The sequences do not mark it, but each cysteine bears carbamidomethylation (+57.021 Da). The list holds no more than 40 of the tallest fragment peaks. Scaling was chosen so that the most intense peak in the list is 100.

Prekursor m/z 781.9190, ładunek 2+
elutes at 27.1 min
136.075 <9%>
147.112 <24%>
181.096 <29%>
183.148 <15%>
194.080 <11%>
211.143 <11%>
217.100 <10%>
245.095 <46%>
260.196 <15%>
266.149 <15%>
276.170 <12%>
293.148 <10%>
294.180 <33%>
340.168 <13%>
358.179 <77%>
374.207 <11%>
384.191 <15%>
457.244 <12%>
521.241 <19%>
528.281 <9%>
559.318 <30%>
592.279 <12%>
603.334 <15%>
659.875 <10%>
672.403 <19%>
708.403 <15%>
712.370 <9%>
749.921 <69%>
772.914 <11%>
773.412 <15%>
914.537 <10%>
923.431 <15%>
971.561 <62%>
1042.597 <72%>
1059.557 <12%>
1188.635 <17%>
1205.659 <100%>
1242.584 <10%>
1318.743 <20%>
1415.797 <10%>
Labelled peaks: 147.112 = y1 | 260.196 = y2 | 559.318 = y5 | 672.403 = y6 | 914.537 = y8 | 971.561 = y9 | 1042.597 = y10 | 1205.659 = y11 | 603.334 = y11++ | 1318.743 = y12 | 659.875 = y12++ | 1415.797 = y13 | 708.403 = y13++ | 245.095 = b2 | 358.179 = b3 | 521.241 = b4 | 592.279 = b5 | 1188.635 = y11-NH3 | 181.096 = b2-CH4SO | 294.180 = b3-CH4SO | 340.168 = b3-H2O | 457.244 = b4-CH4SO | 528.281 = b5-CH4SO | 217.100 = a2 | 749.921 = precursor-CH4SO++ | 772.914 = precursor-H2O++ | 773.412 = precursor-NH3++ | 183.148 = int(PI-CO) | 211.143 = int(PI) | 374.207 = int(PIY) | 136.075 = imm(Y)
Peptide: M(+15.99)PIYAGNKINNAIK
Assignment confidence: very high
Elemental formula: C69H115N19O20S
Theoretical neutral mass: 1561.8286 Da
Mass error: -3.3 ppm
Bond coverage: 10 of 13
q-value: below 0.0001
Protein match: Outer membrane efflux protein (Fjoh_1353, A5FK84)
Order taken from the database: N7-K8, N10-A12

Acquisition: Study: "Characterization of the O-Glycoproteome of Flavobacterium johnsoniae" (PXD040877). The sample originates from Flavobacterium johnsoniae UW101. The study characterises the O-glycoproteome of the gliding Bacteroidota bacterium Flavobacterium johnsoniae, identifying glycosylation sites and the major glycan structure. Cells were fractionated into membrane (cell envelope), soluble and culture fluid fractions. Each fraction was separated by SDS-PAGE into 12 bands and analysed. Conditions of this sample: strain: UW101; extract: SDS-PAGE gel bands, trypsin digest. Cleaved with trypsin. Instrument used: Orbitrap Fusion Lumos.